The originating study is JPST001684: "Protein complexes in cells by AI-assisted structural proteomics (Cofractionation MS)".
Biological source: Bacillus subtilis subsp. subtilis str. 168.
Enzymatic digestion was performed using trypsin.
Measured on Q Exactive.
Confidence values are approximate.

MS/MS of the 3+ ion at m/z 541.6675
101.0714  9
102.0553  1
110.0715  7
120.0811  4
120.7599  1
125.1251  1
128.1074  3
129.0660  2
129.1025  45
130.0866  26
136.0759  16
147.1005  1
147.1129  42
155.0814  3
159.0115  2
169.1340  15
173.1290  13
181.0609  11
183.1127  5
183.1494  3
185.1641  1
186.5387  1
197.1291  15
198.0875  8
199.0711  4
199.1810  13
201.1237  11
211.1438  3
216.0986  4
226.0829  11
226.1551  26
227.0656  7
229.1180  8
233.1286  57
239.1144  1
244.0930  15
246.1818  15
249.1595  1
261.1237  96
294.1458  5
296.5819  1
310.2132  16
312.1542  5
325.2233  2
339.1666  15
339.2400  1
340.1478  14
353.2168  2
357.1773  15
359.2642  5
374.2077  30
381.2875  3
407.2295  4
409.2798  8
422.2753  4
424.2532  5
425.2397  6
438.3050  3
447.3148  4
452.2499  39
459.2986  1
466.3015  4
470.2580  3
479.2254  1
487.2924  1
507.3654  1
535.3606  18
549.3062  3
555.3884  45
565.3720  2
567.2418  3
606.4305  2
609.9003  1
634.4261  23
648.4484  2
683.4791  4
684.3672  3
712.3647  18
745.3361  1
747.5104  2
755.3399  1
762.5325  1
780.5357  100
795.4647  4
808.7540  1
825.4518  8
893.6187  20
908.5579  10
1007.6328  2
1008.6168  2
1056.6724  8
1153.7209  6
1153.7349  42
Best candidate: QDLIPYLPKPVLVK - confident, 99%
Modified residues: none | Monoisotopic mass: 1621.9807 Da | Error: -0.0 ppm | Explained intensity: 84% | Bond coverage: 11 of 13 | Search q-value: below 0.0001
Assignments:
mz,ion
101.0714,a1
129.1025,y1-H2O
130.0866,y1-NH3
136.0759,Imm-Y
147.1129,y1
169.1340,internal PV-CO
183.1494,internal IP-CO
197.1291,internal PV
201.1237,internal DL-CO
211.1438,internal IP
216.0986,a2
226.0829,b2-H2O
226.1551,internal PK
227.0656,b2-NH3
229.1180,internal DL
233.1286,internal PY-CO
244.0930,b2
246.1818,y2
261.1237,internal PY
310.2132,internal PVL
325.2233,internal KPV
339.1666,b3-H2O
339.2400,internal LPK
340.1478,b3-NH3
357.1773,b3
359.2642,y3
374.2077,internal IPY
409.2798,internal PVLV
422.2753,internal PKPV
438.3050,internal KPVL
447.3148,y8²⁺
452.2499,b4-H2O
470.2580,b4
487.2924,internal LIPY
535.3606,internal PKPVL
549.3062,b5-H2O
555.3884,y5
634.4261,internal PKPVLV
683.4791,y6
712.3647,b6-H2O
780.5357,y7
825.4518,b7-H2O
893.6187,y8
1056.6724,y9
1153.7349,y10